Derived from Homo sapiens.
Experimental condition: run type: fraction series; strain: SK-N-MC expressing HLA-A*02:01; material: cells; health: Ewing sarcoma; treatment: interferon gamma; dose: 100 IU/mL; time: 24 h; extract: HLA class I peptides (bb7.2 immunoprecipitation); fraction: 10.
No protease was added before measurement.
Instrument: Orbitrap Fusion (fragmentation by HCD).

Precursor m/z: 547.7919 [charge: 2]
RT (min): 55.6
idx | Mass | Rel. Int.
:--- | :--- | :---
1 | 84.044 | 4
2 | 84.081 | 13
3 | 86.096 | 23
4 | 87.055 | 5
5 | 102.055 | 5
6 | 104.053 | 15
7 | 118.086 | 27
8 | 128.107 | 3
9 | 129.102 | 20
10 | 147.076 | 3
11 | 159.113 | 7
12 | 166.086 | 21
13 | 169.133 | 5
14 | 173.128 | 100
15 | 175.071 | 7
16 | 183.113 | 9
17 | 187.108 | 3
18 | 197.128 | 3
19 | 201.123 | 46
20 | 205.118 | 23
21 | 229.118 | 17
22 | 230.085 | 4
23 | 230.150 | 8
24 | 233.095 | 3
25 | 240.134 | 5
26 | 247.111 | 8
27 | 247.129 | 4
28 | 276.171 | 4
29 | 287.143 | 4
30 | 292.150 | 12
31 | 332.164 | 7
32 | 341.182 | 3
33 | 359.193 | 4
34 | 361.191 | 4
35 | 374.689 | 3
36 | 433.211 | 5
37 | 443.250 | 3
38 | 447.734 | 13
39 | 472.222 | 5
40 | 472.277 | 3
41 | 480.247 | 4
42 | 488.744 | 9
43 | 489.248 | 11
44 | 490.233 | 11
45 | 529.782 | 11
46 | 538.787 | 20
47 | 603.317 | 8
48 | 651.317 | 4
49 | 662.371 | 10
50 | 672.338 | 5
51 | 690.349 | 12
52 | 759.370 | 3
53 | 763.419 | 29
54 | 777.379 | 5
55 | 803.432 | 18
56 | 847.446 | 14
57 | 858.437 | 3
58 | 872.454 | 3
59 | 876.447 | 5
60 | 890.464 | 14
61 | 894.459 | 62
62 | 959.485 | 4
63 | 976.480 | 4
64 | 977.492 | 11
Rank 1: SLMTKEISSV, 0.99
PTMs: none
Calculated monoisotopic mass: 1093.5689 Da
Precursor mass error: +0.3 ppm
Matched intensity: 76%
Bond coverage: 7 of 9
Protein: DNA-dependent protein kinase catalytic subunit (PRKDC, P78527)
Location: 3481-3490
Neutral mass: 1093.569 Da
Fragment ions: 118.086 y1, 205.118 y2, 292.150 y3, 662.371 y6, 763.419 y7, 894.459 y8, 447.734 y8++, 201.123 b2, 332.164 b3, 433.211 b4, 690.349 b6, 803.432 b7, 890.464 b8, 977.492 b9, 489.248 b9++, 187.108 y2-H2O, 876.447 y8-H2O, 183.113 b2-H2O, 672.338 b6-H2O, 872.454 b8-H2O, 959.485 b9-H2O, 480.247 b9-H2O++, 173.128 a2, 538.787 p-H2O++, 147.076 int SS-CO, 175.071 int SS, 230.150 int TK, 233.095 int MT, 341.182 int TKE-H2O, 359.193 int TKE, 361.191 int MTK, 472.277 int TKEI, 490.233 int MTKE, 84.044 E-H2O immonium, 84.081 K-NH3 immonium, 86.096 L/I immonium, 102.055 E immonium, 104.053 M immonium